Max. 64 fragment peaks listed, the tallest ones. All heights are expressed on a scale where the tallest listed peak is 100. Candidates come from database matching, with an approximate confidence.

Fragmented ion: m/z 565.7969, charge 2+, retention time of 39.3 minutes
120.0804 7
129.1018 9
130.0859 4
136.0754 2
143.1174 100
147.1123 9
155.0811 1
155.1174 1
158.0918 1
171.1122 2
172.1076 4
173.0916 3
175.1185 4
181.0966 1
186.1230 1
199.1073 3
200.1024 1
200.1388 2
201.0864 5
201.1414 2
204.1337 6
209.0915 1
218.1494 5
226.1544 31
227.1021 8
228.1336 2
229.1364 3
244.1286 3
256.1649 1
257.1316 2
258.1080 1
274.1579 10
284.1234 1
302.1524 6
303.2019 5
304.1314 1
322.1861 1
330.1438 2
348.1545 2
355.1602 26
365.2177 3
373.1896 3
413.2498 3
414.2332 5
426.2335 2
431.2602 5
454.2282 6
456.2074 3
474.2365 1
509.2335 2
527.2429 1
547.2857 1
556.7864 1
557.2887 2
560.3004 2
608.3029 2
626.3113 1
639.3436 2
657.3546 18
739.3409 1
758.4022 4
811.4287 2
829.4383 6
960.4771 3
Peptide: [Carbamidomethyl]-IMATPEQVGK
Confidence: very likely, 90%
PTMs: carbamidomethylation on the N-terminus
Molecular formula: C48H83N13O16S
Calculated monoisotopic mass: 1129.5801 Da
Mass error: -0.8 ppm
Share of listed intensity explained: 74%
Protein: X-ray repair cross-complementing protein 6 (XRCC6, P12956)
Protein positions: 452-461
Species: Homo sapiens
Residues whose order the peaks leave open: none
Fragment annotation: 147.1123: y1; 204.1337: y2; 303.2019: y3; 431.2602: y4; 560.3004: y5; 657.3546: y6; 758.4022: y7; 829.4383: y8; 960.4771: y9; 171.1122: b1; 302.1524: b2; 373.1896: b3; 474.2365: b4; 129.1018: y1-H2O; 130.0859: y1-NH3; 186.1230: y2-H2O; 413.2498: y4-H2O; 414.2332: y4-NH3; 639.3436: y6-H2O; 811.4287: y8-H2O; 143.1174: a1; 274.1579: a2; 556.7864: parent-H2O++; 155.0811: internal AT-H2O; 173.0916: internal AT; 181.0966: internal TP-H2O; 199.1073: internal TP; 200.1388: internal QV-CO; 209.0915: internal PE-H2O; 227.1021: internal PE; 228.1336: internal QV; 258.1080: internal EQ; 304.1314: internal MAT; 355.1602: internal PEQ; 454.2282: internal PEQV; 456.2074: internal TPEQ

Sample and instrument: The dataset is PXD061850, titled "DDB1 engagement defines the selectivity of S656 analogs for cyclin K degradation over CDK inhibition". Source species: Homo sapiens. The study characterises S656, a molecular glue degrader that drives CRL4-dependent degradation of cyclin K, found in a phenotypic screen of primary acute myeloid leukemia specimens. Whole-proteome mass spectrometry compared OCI-AML5 cells treated for 5 hours with 8 µM S656 or DMSO vehicle in biological triplicate. Conditions of this sample: strain: OCI-AML5; material: cells. Digestion was done with trypsin. Acquisition details: instrument Q Exactive HF, fragmentation HCD.